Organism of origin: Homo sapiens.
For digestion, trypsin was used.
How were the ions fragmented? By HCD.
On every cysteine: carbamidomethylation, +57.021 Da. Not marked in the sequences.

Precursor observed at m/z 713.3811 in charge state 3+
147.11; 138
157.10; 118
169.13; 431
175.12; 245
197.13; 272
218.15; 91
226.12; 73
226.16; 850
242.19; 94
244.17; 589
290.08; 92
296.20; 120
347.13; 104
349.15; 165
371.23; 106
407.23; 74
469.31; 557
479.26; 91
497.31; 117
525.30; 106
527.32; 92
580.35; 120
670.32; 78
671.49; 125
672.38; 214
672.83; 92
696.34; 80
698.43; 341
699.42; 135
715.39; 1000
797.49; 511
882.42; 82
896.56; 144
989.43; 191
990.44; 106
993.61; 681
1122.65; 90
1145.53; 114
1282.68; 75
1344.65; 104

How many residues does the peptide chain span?
Number of residues: 18.

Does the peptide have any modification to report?
Yes - carbamylation on the N-terminus.

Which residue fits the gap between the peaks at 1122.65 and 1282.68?
Observed difference: 160.03. Matching residue: cysteine (C) with carbamidomethylation. Residue mass: 160.03.

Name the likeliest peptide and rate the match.
(+43.01)-IKELNNTCEPVVTQPKPK
Confidence in the match: almost certain, 99%

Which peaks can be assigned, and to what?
{"147.11": "y(1)", "157.10": "b(1)", "169.13": "int PV-CO", "197.13": "int PV", "226.12": "int QP", "226.16": "y(2)-H2O", "244.17": "y(2)", "290.08": "int CE", "296.20": "int PVV", "371.23": "int KEL", "469.31": "y(4)", "497.31": "y(9)^2", "525.30": "int PVVTQ", "527.32": "b(4)", "580.35": "y(5)-NH3", "797.49": "y(7)", "896.56": "y(8)", "993.61": "y(9)", "1122.65": "y(10)", "1145.53": "b(9)", "1282.68": "y(11)"}

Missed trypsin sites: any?
1 missed, following K2.

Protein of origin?
Heat shock protein 105 kDa (HSPH1, Q92598), residues 789 to 806.

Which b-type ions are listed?
b1, b4 and b9.

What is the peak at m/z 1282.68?
The peak at m/z 1282.68 is the ion y(11), which here means the last 11 residues (CEPVVTQPKPK), charge 1+.